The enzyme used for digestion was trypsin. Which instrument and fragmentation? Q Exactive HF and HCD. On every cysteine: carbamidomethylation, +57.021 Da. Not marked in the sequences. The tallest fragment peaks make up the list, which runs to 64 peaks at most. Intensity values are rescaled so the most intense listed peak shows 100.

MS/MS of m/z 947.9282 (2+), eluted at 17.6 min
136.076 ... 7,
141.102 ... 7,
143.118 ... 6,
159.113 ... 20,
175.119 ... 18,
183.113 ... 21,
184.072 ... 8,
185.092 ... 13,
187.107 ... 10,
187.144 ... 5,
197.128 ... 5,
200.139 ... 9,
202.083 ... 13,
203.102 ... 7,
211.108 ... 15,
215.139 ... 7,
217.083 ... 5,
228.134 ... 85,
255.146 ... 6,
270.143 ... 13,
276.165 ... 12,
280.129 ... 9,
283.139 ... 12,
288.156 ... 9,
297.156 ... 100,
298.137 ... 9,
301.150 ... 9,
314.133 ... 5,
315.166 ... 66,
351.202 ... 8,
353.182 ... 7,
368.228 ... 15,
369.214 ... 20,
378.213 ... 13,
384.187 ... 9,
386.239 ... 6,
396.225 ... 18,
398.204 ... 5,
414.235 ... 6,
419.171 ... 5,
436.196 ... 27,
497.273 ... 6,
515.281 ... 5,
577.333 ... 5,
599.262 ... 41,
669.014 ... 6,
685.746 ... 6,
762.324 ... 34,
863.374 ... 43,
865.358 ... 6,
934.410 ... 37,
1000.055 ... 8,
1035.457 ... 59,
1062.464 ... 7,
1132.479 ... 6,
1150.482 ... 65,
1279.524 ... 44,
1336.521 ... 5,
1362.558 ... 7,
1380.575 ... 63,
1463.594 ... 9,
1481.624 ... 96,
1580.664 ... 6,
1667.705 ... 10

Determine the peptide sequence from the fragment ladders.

Precursor: m/z 947.9282; charge: 2+; neutral mass: 1893.842 Da.

y-ion ladder, read starting at the C-terminus, from H2O plus a proton (19.018):
y1 175.119: +156.101 = R
y2 276.165: +101.046 = T
y3 436.196: +160.031 = C(+57.02)
y4 599.262: +163.066 = Y
y5 762.324: +163.062 = Y
y6 863.374: +101.050 = T
y7 934.410: +71.036 = A
y8 1035.457: +101.047 = T
y9 1150.482: +115.025 = D
y10 1279.524: +129.042 = E
y11 1380.575: +101.051 = T
y12 1481.624: +101.049 = T
y ion 1667.705: +186.081 = a gap that fits W, or A + D, or E + G, or S + V (order open)
Going from the last y ion to the whole peptide (MH+): 227.14 = a gap that fits A + R, or K + V, or L/I + N, or Q + V (order open)

Reading from the N-terminal end, the b series starts at a proton (1.007):
b2 228.134: +227.127 = a gap that fits A + R, or L/I + N, or Q + V (order open)
b3 315.166: +87.032 = S
b4 414.235: +99.069 = V
b5 515.281: +101.046 = T

Sequence with mass gaps: {227.127}SVTTEDTATYYCTR.

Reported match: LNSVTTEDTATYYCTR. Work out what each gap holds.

- LN: calculated 227.127, observed 227.127
The whole peptide comes to 1893.841 Da, against 1893.842 measured.

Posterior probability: 99%
Peak labels: 175.12 (y1) | 276.17 (y2) | 436.20 (y3) | 599.26 (y4) | 762.32 (y5) | 863.37 (y6) | 934.41 (y7) | 1035.46 (y8) | 1150.48 (y9) | 1279.52 (y10) | 1380.58 (y11) | 1481.62 (y12) | 1667.71 (y14) | 228.13 (b2) | 315.17 (b3) | 414.24 (b4) | 515.28 (b5) | 419.17 (y3-NH3) | 1132.48 (y9-H2O) | 1362.56 (y11-H2O) | 1463.59 (y12-H2O) | 211.11 (b2-NH3) | 297.16 (b3-H2O) | 298.14 (b3-NH3) | 396.23 (b4-H2O) | 497.27 (b5-H2O) | 200.14 (a2) | 386.24 (a4) | 159.11 (internal SV-CO) | 184.07 (internal NS-H2O) | 185.09 (internal TT-H2O) | 187.11 (internal SV) | 202.08 (internal NS) | 203.10 (internal TT) | 217.08 (internal DT) | 270.14 (internal SVT-H2O) | 283.14 (internal NSV-H2O) | 288.16 (internal SVT) | 301.15 (internal NSV) | 136.08 (imm(Y))